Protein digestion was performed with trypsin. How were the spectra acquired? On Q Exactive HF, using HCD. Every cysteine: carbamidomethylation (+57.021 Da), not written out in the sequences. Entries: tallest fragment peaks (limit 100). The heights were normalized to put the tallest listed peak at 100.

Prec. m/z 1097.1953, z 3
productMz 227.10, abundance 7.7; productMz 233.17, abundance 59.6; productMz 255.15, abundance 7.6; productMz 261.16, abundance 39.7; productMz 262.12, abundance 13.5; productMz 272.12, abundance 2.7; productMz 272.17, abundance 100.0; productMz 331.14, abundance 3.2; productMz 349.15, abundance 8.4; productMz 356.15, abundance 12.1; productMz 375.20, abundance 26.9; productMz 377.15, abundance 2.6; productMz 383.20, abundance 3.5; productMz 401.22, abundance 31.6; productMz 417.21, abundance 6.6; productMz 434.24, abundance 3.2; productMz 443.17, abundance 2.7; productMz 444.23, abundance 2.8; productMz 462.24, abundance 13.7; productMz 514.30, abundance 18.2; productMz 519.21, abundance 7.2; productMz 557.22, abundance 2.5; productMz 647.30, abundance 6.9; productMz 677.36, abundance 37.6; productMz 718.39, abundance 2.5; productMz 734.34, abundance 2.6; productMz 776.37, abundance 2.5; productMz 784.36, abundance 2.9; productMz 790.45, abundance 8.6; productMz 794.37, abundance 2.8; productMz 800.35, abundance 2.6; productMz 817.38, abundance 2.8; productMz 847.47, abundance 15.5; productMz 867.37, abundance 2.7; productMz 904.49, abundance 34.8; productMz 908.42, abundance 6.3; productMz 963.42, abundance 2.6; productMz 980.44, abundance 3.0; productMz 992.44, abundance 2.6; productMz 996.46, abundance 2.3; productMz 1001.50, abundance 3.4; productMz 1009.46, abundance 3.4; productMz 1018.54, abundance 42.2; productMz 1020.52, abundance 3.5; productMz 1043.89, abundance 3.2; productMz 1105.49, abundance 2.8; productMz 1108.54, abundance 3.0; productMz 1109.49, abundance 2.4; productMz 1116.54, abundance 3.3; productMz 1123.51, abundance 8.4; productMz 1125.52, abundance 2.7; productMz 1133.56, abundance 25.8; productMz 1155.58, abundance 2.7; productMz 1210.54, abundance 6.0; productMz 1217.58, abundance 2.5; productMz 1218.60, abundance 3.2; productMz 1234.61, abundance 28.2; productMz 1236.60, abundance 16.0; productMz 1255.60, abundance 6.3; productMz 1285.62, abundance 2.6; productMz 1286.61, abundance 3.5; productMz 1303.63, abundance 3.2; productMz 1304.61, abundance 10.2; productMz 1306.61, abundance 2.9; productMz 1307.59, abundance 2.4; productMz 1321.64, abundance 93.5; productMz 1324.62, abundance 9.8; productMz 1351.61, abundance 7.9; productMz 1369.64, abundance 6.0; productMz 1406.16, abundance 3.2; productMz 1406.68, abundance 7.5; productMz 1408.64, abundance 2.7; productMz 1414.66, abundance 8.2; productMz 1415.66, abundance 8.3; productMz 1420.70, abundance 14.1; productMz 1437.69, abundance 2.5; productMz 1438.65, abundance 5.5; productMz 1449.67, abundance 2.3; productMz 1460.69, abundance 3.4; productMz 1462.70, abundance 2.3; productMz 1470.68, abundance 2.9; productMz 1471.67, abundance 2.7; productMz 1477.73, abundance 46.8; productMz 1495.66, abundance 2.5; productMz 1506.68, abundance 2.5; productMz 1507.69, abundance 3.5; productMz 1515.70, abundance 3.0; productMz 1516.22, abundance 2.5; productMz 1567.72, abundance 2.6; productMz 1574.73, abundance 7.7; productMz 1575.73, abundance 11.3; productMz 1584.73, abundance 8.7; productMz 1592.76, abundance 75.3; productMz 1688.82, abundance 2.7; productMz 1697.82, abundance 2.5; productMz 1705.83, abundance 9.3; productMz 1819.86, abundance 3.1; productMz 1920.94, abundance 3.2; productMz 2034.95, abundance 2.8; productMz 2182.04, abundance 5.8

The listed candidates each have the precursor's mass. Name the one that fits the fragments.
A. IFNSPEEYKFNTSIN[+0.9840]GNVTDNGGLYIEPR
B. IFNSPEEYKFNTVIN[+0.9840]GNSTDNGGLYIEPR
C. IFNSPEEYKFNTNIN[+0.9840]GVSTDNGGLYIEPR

C
Matched ions (b and y): 25 for A, 26 for B and 31 for C.

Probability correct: 99%
Explained peaks: y(2) +PR = 272.17 | y(3) +E = 401.22 | y(4) +I = 514.30 | y(5) +Y = 677.36 | y(6) +L = 790.45 | y(7) +G = 847.47 | y(8) +G = 904.49 | y(9) +N = 1018.54 | y(10) +D = 1133.56 | y(11) +T = 1234.61 | y(12) +S = 1321.64 | y(13) +V = 1420.70 | y(14) +G = 1477.73 | y(15) +N[+0.9840] = 1592.76 | y(16) +I = 1705.83 | y(17) +N = 1819.86 | y(18) +T = 1920.94 | y(20) +FN = 2182.04 | y(21)^2 +K = 1155.58 | y(25)^2 = 1414.66 | b(2) +IF = 261.16 | b(3) +N = 375.20 | b(4) +S = 462.24 | b(7) +PEE = 817.38 | b(8) +Y = 980.44 | b(9) +K = 1108.54 | b(10) +F = 1255.60 | b(11) +N = 1369.64 | b(12) +T = 1470.68 | b(13) +N = 1584.73 | b(14) +I = 1697.82 | y(2)-17 = 255.15 | y(3)-18 = 383.20 | y(9)-17 = 1001.50 | y(10)-17 = 1116.54 | y(11)-17 = 1217.58 | y(12)-18 = 1303.63 | y(12)-17 = 1304.61 | y(14)-17 = 1460.69 | y(15)-18 = 1574.73 | y(15)-17 = 1575.73 | y(16)-17 = 1688.82 | y(19)-17^2 = 1009.46 | y(25)-17^2 = 1406.16 | y(26)-17^2 = 1449.67 | y(27)-17^2 = 1506.68 | b(4)-18 = 444.23 | b(7)-17 = 800.35 | b(8)-17 = 963.42 | b(13)-17 = 1567.72 | b(13)-17^2 = 784.36 | a(2) = 233.17 | a(4) = 434.24 | internal-PE = 227.10 | internal-FN = 262.12 | internal-N[+0.9840]GV = 272.12 | internal-FNS-18 = 331.14 | internal-FNS = 349.15 | internal-PEE = 356.15 | internal-PEEY = 519.21 | internal-PEEYK = 647.30 | internal-PEEYKF = 794.37